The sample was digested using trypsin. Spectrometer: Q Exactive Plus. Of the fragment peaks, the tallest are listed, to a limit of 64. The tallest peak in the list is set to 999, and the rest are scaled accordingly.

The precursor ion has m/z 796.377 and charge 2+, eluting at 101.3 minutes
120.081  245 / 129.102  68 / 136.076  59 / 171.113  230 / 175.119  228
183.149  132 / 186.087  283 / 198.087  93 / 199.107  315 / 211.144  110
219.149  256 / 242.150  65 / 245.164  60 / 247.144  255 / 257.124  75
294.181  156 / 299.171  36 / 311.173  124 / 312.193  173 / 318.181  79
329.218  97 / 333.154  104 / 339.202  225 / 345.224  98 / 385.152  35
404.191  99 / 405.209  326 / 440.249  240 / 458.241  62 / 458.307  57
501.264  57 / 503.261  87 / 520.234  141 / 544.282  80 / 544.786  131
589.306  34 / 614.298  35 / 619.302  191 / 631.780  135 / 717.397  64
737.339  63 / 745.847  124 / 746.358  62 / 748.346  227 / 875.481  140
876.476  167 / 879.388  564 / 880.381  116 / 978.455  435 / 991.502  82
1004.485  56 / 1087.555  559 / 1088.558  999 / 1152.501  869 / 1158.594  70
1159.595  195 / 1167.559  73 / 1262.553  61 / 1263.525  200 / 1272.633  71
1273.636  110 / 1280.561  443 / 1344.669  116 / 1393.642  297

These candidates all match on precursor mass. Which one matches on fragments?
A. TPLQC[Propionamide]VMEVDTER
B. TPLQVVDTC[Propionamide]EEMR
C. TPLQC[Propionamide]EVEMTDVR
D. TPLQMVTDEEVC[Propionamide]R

The answer is A, TPLQC[Propionamide]VMEVDTER. Matches among the b and y ions: 15 for A, 8 for B, 10 for C and 8 for D.

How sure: 0.90
Explained peaks:
175.119 y1 +R
405.209 y3 +TE
520.234 y4 +D
619.302 y5 +V
748.346 y6 +E
879.388 y7 +M
978.455 y8 +V
1152.501 y9 +C[Propionamide]
1280.561 y10 +Q
1393.642 y11 +L
745.847 y12^2 +P
199.107 b2 +TP
312.193 b3 +L
440.249 b4 +Q
614.298 b5 +C[Propionamide]
1262.553 y10-H2O
1263.525 y10-NH3
631.780 y10-H2O^2
737.339 y12-NH3^2
294.181 b3-H2O
171.113 a2
183.149 internal PL-CO
211.144 internal PL
242.150 internal LQ
339.202 internal PLQ